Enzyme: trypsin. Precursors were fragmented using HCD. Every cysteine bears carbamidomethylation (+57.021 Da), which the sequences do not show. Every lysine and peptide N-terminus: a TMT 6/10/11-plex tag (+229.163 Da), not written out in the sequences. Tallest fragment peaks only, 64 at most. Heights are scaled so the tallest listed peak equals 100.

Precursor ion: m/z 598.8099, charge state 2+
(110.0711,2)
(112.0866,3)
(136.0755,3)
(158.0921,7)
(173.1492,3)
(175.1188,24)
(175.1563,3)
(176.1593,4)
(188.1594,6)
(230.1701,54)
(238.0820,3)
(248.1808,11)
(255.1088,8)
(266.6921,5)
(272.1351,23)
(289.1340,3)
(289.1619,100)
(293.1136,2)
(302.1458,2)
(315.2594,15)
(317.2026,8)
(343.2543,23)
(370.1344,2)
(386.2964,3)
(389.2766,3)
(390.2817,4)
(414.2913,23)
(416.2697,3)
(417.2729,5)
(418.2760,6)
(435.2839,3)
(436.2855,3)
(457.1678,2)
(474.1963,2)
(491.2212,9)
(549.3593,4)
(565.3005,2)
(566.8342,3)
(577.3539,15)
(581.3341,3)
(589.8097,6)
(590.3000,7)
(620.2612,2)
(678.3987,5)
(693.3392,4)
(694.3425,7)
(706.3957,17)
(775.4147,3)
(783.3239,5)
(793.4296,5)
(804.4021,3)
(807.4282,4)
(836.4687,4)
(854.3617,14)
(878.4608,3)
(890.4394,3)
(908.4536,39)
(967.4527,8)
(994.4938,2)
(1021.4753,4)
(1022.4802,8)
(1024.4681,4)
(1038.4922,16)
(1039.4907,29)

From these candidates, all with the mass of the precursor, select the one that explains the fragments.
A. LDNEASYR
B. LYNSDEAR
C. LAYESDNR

Answer: C, LAYESDNR.

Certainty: very strong
Fragment assignments:
- y1, 175.1188
- y2, 289.1619
- y4, 491.2212
- y5, 620.2612
- y6, 783.3239
- y7, 854.3617
- b1, 343.2543
- b2, 414.2913
- b3, 577.3539
- b4, 706.3957
- b5, 793.4296
- b6, 908.4536
- y1-NH3, 158.0921
- y2-NH3, 272.1351
- y4-NH3, 474.1963
- b5-H2O, 775.4147
- b6-H2O, 890.4394
- a1, 315.2594
- a2, 386.2964
- a3, 549.3593
- a4, 678.3987
- precursor-NH3(2+), 590.3000
- YE internal, 293.1136
- immonium R-NH3, 112.0866
- immonium Y, 136.0755
- tag ion, 230.1701